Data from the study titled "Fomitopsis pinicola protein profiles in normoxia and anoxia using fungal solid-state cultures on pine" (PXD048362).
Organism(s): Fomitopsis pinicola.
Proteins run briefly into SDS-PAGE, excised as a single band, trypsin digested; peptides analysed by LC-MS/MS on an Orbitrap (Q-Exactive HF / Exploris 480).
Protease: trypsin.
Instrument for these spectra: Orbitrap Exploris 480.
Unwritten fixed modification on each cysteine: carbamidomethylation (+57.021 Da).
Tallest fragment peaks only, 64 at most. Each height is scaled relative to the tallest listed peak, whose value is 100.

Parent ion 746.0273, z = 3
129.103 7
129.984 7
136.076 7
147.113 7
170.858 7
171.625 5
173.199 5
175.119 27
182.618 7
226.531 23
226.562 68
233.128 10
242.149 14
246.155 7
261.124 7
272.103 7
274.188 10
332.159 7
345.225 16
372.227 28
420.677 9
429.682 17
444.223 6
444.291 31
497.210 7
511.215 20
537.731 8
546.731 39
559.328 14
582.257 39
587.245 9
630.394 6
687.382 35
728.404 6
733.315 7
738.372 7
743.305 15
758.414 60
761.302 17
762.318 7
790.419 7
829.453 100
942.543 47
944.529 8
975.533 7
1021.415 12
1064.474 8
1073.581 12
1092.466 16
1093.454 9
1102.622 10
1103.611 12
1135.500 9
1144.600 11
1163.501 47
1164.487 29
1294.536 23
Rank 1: ADRDESSPYAAMLAAQDVAVR
Probability: 99%
Other contenders: nothing close
Elemental formula: C93H150N28O34S | Error: +0.5 ppm | Intensity explained: 68% | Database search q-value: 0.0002 | From protein: 40S ribosomal protein S14 (FOMPIDRAFT_1021662, S8EPB6) | Protein positions: 64-84 | Neutral mass: 2235.060 Da | Residues the ladder does not order: A1-E5
Peak annotations:
mz,ion
136.08,immonium Y
175.12,y1
233.13,internal PY-CO
261.12,internal PY
274.19,y2
332.16,internal PYA
345.23,y3
420.68,b8-H2O++
429.68,b8++
444.29,y4
511.22,b9++
537.73,b10-H2O++
546.73,b10++
559.33,y5
582.26,b11++
587.25,b5
687.38,y6
733.32,a7
743.31,b7-H2O
758.41,y7
761.30,b7
829.45,y8
942.54,y9
1021.42,b9
1073.58,y10
1092.47,b10
1135.50,a11
1144.60,y11
1163.50,b11
1294.54,b12